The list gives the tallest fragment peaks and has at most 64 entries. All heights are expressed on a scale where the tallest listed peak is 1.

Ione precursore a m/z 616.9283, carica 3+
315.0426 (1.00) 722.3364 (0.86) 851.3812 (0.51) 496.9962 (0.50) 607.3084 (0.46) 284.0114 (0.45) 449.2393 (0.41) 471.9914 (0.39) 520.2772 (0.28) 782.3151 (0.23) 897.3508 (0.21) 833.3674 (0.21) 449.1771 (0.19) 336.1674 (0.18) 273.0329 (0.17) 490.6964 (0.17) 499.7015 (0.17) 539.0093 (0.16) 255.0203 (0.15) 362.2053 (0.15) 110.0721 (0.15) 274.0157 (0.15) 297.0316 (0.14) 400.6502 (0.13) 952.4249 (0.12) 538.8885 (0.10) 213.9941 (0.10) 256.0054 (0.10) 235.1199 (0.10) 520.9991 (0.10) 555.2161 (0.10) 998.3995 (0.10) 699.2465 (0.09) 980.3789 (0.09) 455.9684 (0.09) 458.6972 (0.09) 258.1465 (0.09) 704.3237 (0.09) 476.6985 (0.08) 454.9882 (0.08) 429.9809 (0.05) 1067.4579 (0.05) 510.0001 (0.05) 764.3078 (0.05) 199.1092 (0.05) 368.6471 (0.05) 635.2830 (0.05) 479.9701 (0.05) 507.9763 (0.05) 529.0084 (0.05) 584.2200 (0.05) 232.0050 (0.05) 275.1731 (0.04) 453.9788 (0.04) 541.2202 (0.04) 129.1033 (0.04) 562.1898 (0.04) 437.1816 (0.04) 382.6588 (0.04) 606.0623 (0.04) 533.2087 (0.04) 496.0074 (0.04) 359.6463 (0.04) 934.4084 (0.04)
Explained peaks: y2 = 275.17; y3 = 362.21; y4 = 449.24; y5 = 520.28; y6 = 607.31; y7 = 722.34; y8 = 851.38; y9 = 952.42; y10 = 1067.46; b2 = 199.11; b3 = 336.17; b6 = 635.28; b7 = 782.32; b8 = 897.35; b8++ = 449.18; b9 = 998.40; b9++ = 499.70; y1-H2O = 129.10; y2-NH3 = 258.15; y7-H2O = 704.32; y8-H2O = 833.37; b7-H2O = 764.31; b7-H2O++ = 382.66; b9-H2O = 980.38; b9-H2O++ = 490.70; b10-H2O++ = 555.22; PH internal = 235.12; HPDS internal = 437.18; PDSM(ox)D internal = 562.19; imm H = 110.07
Leading candidate: TPHPDSM(ox)DTEDSASSQK (0.99)
Modifications: oxidation on M7; Elemental formula: C72H113N21O34S; Calculated mass: 1847.7480 Da; Error: +8.2 ppm; Bonds covered: 12 of 16; Observed mass: 1847.763 Da

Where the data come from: Sample origin: Homo sapiens. Frag. method: HCD.